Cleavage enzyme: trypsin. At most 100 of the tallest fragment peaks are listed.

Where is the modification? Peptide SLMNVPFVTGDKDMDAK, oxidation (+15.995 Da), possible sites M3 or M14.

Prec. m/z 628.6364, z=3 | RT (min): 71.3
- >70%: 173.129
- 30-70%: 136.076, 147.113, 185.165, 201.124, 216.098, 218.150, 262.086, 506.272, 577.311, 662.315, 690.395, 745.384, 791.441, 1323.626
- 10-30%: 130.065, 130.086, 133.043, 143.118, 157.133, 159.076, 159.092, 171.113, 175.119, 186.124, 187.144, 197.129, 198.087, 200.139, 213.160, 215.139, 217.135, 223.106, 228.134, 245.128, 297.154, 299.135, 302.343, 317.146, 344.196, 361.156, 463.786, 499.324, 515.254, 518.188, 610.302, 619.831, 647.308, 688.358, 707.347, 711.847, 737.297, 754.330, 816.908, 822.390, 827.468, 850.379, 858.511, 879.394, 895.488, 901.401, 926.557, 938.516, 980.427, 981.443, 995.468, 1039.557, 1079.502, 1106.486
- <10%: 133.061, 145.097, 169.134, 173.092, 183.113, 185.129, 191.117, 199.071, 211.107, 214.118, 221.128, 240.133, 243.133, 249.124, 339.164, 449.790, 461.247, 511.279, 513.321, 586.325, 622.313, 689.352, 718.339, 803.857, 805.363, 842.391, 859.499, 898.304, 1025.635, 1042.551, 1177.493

The modification is located at M3, i.e. SLM[+15.9949]NVPFVTGDKDMDAK. M3 fits y12 2+ at 662.315, y9 at 980.427 and y12 at 1323.626; the alternative, M14, fails to.

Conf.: 0.99
Interpreted peaks:
* 130.086 = y1-NH3
* 147.113 = y1
* 173.129 = a2
* 183.113 = b2-H2O
* 200.139 = y2-H2O
* 201.124 = b2
* 218.150 = y2
* 344.196 = int. VPF
* 361.156 = int. M[+15.9949]NV
* 662.315 = y12 2+
* 711.847 = y13 2+
* 842.391 = y15 2+
* 879.394 = y8
* 980.427 = y9
* 1079.502 = y10
* 1323.626 = y12